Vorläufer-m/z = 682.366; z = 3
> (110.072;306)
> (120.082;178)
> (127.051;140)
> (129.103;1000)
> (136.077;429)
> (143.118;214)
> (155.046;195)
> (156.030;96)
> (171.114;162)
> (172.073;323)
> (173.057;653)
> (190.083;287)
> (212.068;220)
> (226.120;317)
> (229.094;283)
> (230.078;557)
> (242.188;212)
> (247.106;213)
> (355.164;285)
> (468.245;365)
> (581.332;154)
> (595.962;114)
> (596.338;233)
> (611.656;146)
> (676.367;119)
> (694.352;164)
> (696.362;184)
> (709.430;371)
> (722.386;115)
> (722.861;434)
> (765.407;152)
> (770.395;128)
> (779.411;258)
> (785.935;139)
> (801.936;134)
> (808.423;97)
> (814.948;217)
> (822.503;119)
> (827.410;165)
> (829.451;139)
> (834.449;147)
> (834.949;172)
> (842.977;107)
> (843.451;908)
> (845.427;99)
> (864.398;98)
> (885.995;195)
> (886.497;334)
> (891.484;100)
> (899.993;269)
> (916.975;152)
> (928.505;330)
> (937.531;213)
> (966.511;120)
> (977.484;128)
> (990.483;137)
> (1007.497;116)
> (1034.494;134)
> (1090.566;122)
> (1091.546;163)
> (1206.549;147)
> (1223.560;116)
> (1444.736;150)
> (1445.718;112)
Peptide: KLPQELIDTYERAAGIGNG
Assignment confidence: 99%
Close rivals: none in contention
Monoisotopic mass: 2044.0589 Da | Intensity explained: 61% | Backbone bonds with an ion: 11 of 18 | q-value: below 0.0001 | Protein: Universal stress protein (DEACI_1018, A0A8S0Y263) | Residues: 164-182 | Protein's organism: Acididesulfobacillus acetoxydans | Residues the ladder does not order: K1-L2, P3-E5, Y10-A13, N18-G19
Interpreted peaks:
- immonium Y, 136.077
- internal-GI-CO, 143.118
- internal-GI, 171.114
- y2-H2O, 172.073
- y2-NH3, 173.057
- y2, 190.083
- internal-PQ, 226.120
- y3-H2O, 229.094
- y3-NH3, 230.078
- b2, 242.188
- y3, 247.106
- internal-PQE, 355.164
- internal-LPQE, 468.245
- internal-PQELI, 581.332
- b5, 596.338
- precursor-H2O+++, 676.367
- internal-PQELID, 696.362
- b6, 709.430
- b13++, 779.411
- b14++, 814.948
- b7, 822.503
- y9-NH3, 827.410
- b15-H2O++, 834.449
- b15-NH3++, 834.949
- b15++, 843.451
- y16-NH3++, 845.427
- b16-NH3++, 891.484
- b16++, 899.993
- b17++, 928.505
- b8, 937.531
- y10-NH3, 990.483
- y10, 1007.497
- y12-NH3, 1206.549
- y12, 1223.560

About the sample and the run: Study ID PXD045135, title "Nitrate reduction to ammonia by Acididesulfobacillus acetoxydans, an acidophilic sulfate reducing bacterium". Organism of origin: Acididesulfobacillus acetoxydans. Sample details: strain: DSM 29876; material: cells; medium: anoxic basal medium with glycerol and yeast extract; time: mid-exponential phase; treatment: sulfate as electron acceptor (20 mM sulfate). The proteins underwent trypsin digestion. The instrument was Orbitrap Exploris 480, and the fragmentation method was HCD.